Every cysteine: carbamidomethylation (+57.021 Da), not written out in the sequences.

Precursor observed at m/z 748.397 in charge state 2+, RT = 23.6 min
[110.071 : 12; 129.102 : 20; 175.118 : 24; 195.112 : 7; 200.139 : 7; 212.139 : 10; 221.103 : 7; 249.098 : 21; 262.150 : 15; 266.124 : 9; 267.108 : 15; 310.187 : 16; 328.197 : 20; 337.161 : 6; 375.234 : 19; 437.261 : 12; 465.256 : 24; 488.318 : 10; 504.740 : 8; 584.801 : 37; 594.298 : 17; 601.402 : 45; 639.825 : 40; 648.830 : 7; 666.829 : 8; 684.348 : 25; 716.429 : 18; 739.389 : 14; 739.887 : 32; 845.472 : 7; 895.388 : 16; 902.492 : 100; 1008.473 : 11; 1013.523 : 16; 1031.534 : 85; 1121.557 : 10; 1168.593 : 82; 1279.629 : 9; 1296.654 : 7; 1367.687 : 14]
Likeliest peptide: KAQHEGEDIIISR
Confidence: 99%
Mods: none
Formula: C63H106N20O22
Monoisotopic mass: 1494.7791 Da
Share of listed intensity explained: 94%
Cleavages seen: 12 of 12
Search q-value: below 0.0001
Protein: Aminomethyltransferase (gcvT, A0A246ET92)
Measured neutral mass: 1494.779 Da
Peak labels:
[110.071 : 12 imm(H); 129.102 : 20 unassigned; 175.118 : 24 y1; 195.112 : 7 unassigned; 200.139 : 7 b2; 212.139 : 10 unassigned; 221.103 : 7 unassigned; 249.098 : 21 internal HE-H2O; 262.150 : 15 y2; 266.124 : 9 internal QH; 267.108 : 15 internal HE; 310.187 : 16 b3-H2O; 328.197 : 20 b3; 337.161 : 6 internal AQH; 375.234 : 19 y3; 437.261 : 12 a4; 465.256 : 24 b4; 488.318 : 10 y4; 504.740 : 8 b9++; 584.801 : 37 y10++; 594.298 : 17 b5; 601.402 : 45 y5; 639.825 : 40 y11-H2O++; 648.830 : 7 y11++; 666.829 : 8 unassigned; 684.348 : 25 y12++; 716.429 : 18 y6; 739.389 : 14 prec-H2O++; 739.887 : 32 prec-NH3++; 845.472 : 7 y7; 895.388 : 16 b8; 902.492 : 100 y8; 1008.473 : 11 b9; 1013.523 : 16 y9-H2O; 1031.534 : 85 y9; 1121.557 : 10 b10; 1168.593 : 82 y10; 1279.629 : 9 y11-NH3; 1296.654 : 7 y11; 1367.687 : 14 y12]

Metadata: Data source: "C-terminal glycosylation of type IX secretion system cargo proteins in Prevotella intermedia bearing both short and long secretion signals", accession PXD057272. Material from Prevotella intermedia ATCC 25611 = DSM 20706 was analysed. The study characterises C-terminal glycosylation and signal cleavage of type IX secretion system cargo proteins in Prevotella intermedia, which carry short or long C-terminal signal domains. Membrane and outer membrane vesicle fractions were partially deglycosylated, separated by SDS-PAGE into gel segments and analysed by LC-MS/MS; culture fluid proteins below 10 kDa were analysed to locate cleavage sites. Conditions of this sample: strain: ATCC 25611; medium: brain-heart infusion and tryptic soy broth with hemin, vitamin K and cysteine; time: 24 h growth. The peptides come from proteins digested with trypsin. Spectrometer: Orbitrap Fusion Lumos.